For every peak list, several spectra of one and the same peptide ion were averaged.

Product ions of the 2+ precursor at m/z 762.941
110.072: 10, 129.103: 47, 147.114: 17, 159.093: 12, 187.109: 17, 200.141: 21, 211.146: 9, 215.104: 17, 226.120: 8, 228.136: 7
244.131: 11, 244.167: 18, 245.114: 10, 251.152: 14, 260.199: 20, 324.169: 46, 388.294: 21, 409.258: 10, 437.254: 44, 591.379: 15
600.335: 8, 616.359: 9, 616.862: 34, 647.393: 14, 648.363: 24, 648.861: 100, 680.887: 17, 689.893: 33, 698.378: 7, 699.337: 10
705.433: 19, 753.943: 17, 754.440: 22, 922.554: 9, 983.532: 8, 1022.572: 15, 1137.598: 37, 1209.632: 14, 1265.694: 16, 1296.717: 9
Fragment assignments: 147.114 = y1, 260.199 = y2, 388.294 = y3, 591.379 = y10++, 705.433 = y12++, 215.104 = b2, 1022.572 = b9, 1137.598 = b10, 1265.694 = b11, 689.893 = b12++, 129.103 = y1-H2O, 680.887 = b12-H2O++, 187.109 = a2, 753.943 = precursor-H2O++, 754.440 = precursor-NH3++
Sequence: DVEPIRQALDKLK, confident
PTMs: none; Calculated monoisotopic mass: 1523.8671 Da; Taxon: Escherichia coli

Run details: Species of origin: Escherichia coli. Acquired with HCD fragmentation.